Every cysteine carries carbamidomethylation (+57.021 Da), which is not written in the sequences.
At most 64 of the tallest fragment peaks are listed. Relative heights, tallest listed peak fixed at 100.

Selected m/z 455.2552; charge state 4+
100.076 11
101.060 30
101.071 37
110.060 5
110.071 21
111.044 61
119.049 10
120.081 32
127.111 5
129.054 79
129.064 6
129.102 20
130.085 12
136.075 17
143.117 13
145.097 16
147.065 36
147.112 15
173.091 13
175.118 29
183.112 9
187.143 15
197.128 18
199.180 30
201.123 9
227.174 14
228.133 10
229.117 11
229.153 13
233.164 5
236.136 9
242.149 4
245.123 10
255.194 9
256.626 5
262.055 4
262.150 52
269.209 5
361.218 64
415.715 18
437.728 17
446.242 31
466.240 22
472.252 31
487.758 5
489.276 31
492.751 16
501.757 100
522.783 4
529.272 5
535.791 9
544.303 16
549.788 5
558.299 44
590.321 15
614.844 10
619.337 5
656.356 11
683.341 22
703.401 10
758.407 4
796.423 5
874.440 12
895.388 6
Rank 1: ATINHSLHQLLTQVSR (high)
Molecular formula: C78H132N26O24
Monoisotopic mass: 1816.9908 Da
Mass error: +0.5 ppm
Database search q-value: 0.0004
From protein: Clustered mitochondria protein homolog (clua, O15818)
Protein positions: 328-343
Organism: Dictyostelium discoideum
Fragment assignments: 101.071 -> Q immonium | 110.071 -> H immonium | 145.097 -> a2 | 173.091 -> b2 | 175.118 -> y1 | 183.112 -> internal SL-H2O | 199.180 -> internal LL-CO | 201.123 -> internal SL | 227.174 -> internal LL | 228.133 -> internal IN | 236.136 -> y4-H2O 2+ | 242.149 -> internal QL | 245.123 -> y2-NH3 | 262.150 -> y2 | 361.218 -> y3 | 437.728 -> b8 2+ | 466.240 -> internal TINH | 472.252 -> y4-NH3 | 489.276 -> y4 | 492.751 -> b9-H2O 2+ | 501.757 -> b9 2+ | 549.788 -> b10-NH3 2+ | 558.299 -> b10 2+ | 590.321 -> y5 | 614.844 -> b11 2+ | 656.356 -> b12-H2O 2+ | 703.401 -> y6 | 758.407 -> y13-NH3 2+

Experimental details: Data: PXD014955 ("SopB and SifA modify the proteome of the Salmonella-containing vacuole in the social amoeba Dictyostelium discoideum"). Species listed for the study: Dictyostelium discoideum and Salmonella enterica subsp. enterica serovar Typhimurium str. 14028S. The sample: fraction: gel slice 3. Enzyme used for proteolysis: trypsin. Which instrument and fragmentation? Q Exactive and HCD.